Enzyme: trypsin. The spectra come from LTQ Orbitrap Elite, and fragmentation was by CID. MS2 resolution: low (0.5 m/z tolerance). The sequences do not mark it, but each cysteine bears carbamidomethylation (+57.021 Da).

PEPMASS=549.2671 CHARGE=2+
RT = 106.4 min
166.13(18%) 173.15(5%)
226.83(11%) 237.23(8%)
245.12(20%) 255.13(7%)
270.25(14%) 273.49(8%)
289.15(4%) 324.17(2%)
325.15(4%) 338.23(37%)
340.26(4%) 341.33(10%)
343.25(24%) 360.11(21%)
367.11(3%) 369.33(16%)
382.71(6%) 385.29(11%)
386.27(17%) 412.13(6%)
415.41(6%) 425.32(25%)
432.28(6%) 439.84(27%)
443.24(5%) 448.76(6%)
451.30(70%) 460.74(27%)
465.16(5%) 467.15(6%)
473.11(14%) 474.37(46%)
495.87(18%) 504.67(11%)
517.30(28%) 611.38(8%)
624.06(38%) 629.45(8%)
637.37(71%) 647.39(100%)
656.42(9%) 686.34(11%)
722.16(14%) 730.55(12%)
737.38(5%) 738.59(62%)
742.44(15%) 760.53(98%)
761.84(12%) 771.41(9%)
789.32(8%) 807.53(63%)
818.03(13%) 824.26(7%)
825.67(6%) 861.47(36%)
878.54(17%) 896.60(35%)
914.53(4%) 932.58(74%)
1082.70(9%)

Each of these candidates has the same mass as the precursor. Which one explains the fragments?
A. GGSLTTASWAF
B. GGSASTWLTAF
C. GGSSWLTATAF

GGSASTWLTAF (B). Series b and y, matched ions: 6 for A, 15 for B and 8 for C.

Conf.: confident
Annotated peaks:
166.13  y1
237.23  y2
245.12  a4
255.13  b4-H2O
338.23  y3
360.11  b5
443.24  b6-H2O
451.30  y4
629.45  b7-H2O
637.37  y5
647.39  b7
738.59  y6
742.44  b8-H2O
760.53  b8
861.47  b9
878.54  y8-H2O
896.60  y8
914.53  b10-H2O
932.58  b10